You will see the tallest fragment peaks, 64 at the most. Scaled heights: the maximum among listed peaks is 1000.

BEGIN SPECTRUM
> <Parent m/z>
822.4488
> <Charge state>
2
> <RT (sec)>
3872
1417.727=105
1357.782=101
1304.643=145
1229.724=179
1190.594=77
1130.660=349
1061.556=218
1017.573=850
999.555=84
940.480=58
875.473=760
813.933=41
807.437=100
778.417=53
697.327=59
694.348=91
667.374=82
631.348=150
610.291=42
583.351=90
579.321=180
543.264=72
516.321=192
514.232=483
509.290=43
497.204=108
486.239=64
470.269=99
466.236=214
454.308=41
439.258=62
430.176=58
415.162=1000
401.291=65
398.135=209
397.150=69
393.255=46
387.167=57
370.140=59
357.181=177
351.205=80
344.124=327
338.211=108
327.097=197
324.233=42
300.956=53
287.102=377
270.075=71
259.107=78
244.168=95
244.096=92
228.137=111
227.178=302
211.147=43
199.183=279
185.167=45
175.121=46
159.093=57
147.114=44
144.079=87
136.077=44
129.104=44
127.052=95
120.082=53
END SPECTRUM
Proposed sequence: IIINEWPFN(deam)DILR
Confidence: 0.99
Mods: deamidation on N9
Elemental formula: C78H118N18O21
Theoretical neutral mass: 1642.8719 Da
Share of listed intensity explained: 32%
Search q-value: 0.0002
Protein: Ribosomal RNA small subunit methyltransferase H (rsmH, A0AB35FYY2)
Location: 140-152
Organism: Leuconostoc gelidum
Precursor neutral mass: 1642.883 Da
Order not shown by the fragments: none
Annotation:
175.121,y1
401.291,y3
516.321,y4
631.348,y5
778.417,y6
875.473,y7
1061.556,y8
1190.594,y9
1304.643,y10
1417.727,y11
227.178,b2
454.308,b4
583.351,b5
199.183,a2
813.933,prec-NH3 2+
357.181,int INE
430.176,int NEW
470.269,int IINE
543.264,int INEW
120.082,F immonium
159.093,W immonium

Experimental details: Sample conditions: material: bacterial cells; medium: meat simulation medium; time: exponential growth phase. The peptides result from digestion with trypsin. Fragmentation by HCD; spectra measured on Q Exactive HF-X.